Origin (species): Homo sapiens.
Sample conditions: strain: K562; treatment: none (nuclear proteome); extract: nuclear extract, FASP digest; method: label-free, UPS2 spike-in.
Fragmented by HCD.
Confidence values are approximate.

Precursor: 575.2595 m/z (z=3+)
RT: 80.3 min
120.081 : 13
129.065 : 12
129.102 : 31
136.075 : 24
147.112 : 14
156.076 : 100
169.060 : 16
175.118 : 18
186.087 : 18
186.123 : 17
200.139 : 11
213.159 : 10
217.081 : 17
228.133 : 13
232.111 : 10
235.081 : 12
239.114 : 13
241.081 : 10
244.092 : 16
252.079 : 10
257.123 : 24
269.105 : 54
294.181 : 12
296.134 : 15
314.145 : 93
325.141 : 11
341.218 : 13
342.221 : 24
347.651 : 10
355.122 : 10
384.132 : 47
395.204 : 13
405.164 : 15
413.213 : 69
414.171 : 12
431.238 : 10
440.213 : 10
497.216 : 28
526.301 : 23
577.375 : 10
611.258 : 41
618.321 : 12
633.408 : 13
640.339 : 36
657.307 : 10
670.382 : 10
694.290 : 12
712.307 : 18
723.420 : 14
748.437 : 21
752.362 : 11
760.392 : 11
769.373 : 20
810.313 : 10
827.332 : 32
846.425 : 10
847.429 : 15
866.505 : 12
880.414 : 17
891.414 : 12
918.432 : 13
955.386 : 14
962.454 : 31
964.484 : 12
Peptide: MHDLNTDQENLVGTH
How sure: near certain
Alternatives: none found
Formula: C70H110N22O27S; Calculated mass: 1722.7631 Da; Share of listed intensity explained: 60%; From protein: Mitotic checkpoint protein BUB3 (BUB3, O43684); Location: 81-95; Organism: Homo sapiens; Order not shown by the fragments: M1-H2
Annotation:
y1	156.08
y3	314.15
y4	413.21
b2	269.11
b3	384.13
b5	611.26
y6	640.34
b7	827.33
b4	497.22
y2	257.12
y5	526.30
b6	712.31
int. TD	217.08
y8-NH3	880.41
int. DQ	244.09
b7-H2O^2	405.16
y3-H2O	296.13
b8	955.39
int. LN	228.13
y2-H2O	239.11
y4-H2O	395.20
y2^2	129.07
b7^2	414.17
b6-H2O	694.29
int. LN-CO	200.14
b7-NH3	810.31
int. LV	213.16
b6-H2O^2	347.65